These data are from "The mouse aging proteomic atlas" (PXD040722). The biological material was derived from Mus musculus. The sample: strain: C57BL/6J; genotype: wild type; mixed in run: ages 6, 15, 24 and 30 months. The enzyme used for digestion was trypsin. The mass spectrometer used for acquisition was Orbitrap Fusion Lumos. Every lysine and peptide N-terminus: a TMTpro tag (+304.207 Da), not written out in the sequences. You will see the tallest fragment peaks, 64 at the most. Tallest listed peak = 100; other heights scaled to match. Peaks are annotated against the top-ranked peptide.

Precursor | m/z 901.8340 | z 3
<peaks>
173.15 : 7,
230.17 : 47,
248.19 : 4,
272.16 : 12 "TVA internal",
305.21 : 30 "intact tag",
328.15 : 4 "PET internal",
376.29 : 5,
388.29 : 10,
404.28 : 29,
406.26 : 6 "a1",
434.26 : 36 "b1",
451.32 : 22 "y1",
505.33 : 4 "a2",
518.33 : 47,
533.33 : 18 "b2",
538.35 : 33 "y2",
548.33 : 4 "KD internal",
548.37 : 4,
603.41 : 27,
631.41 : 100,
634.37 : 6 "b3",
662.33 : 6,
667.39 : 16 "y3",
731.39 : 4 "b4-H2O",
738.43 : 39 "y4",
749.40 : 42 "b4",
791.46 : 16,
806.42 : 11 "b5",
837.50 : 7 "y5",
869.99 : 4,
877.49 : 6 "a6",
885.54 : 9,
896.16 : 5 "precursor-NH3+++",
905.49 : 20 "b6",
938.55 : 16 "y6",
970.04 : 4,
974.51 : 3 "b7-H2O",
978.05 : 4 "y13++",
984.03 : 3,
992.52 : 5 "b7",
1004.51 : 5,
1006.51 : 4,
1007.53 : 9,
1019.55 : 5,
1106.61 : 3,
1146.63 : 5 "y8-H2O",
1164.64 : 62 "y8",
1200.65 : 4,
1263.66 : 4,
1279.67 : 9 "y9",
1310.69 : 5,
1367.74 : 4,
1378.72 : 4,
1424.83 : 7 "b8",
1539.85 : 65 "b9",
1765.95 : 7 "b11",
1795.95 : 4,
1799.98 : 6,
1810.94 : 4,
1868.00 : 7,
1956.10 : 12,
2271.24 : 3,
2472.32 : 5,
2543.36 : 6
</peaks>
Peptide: EVTN[Deamidated]GVSKDPETVAESK (very high, 99%)
Chemical formula: C98[13C]21H198N22[15N]6O41; Precursor error: +0.2 ppm; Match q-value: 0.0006; Species: Mus musculus